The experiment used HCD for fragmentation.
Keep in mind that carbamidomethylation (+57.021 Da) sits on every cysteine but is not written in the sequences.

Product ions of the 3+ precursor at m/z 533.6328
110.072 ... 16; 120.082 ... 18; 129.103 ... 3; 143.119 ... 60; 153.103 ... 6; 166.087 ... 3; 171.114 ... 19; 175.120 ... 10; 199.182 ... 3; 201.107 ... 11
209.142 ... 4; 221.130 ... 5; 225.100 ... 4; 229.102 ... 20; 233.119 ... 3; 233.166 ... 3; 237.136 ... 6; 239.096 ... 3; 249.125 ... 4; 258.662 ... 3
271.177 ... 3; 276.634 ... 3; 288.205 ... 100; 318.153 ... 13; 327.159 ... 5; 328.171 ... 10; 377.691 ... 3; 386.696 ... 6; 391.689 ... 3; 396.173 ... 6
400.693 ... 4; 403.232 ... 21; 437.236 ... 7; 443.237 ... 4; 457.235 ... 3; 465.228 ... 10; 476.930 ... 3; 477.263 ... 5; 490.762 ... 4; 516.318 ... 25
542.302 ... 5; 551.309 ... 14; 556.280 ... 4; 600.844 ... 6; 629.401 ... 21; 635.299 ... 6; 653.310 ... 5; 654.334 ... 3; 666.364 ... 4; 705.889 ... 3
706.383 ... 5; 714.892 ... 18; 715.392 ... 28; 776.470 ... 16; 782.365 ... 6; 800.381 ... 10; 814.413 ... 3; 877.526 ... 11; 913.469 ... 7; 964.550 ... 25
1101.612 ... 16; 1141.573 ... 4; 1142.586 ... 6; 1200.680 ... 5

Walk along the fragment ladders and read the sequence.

Charge 3+ and m/z 533.6328 put the neutral mass of the precursor at 1597.877 Da.

Start at 19.018 (water plus a proton) and follow the y series from the C-terminus:
y1 175.120: +156.102 = R
y2 288.205: +113.085 = L/I
y3 403.232: +115.027 = D
y4 516.318: +113.086 = L/I
y5 629.401: +113.083 = L/I
y6 776.470: +147.069 = F
y7 877.526: +101.056 = T
y8 964.550: +87.024 = S
y9 1101.612: +137.062 = H
y10 1200.680: +99.068 = V
Delta mass, final y ion to intact peptide (MH+): 398.20 = a stretch of undetermined residues

What the steps support is {398.20}VHSTFLLDLR; they leave the rest open. Any L could be I.

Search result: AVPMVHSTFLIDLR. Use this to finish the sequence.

Gap 398.20 -> AVPM (398.199)
Calculated mass 1597.865 Da; observed 1597.877 Da.

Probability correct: 0.99
Identified fragments: y_1 at 175.120; y_2 at 288.205; y_3 at 403.232; y_4 at 516.318; y_4++ at 258.662; y_5 at 629.401; y_6 at 776.470; y_7 at 877.526; y_8 at 964.550; y_9 at 1101.612; y_9++ at 551.309; y_10 at 1200.680; y_10++ at 600.844; y_11++ at 666.364; y_12++ at 714.892; y_12+++ at 476.930; b_2 at 171.114; y_2-NH3 at 271.177; y_9-H2O++ at 542.302; y_12-H2O++ at 705.889; y_12-NH3++ at 706.383; b_2-H2O at 153.103; a_2 at 143.119; internal-PM-CO at 201.107; internal-VH-CO at 209.142; internal-TF-CO at 221.130; internal-HS at 225.100; internal-PM at 229.102; internal-VH at 237.136; internal-TF at 249.125; internal-VPM at 328.171; internal-PMVH at 465.228; internal-PMVHST at 653.310; immonium H at 110.072; immonium F at 120.082; y_12++ 13C at 715.392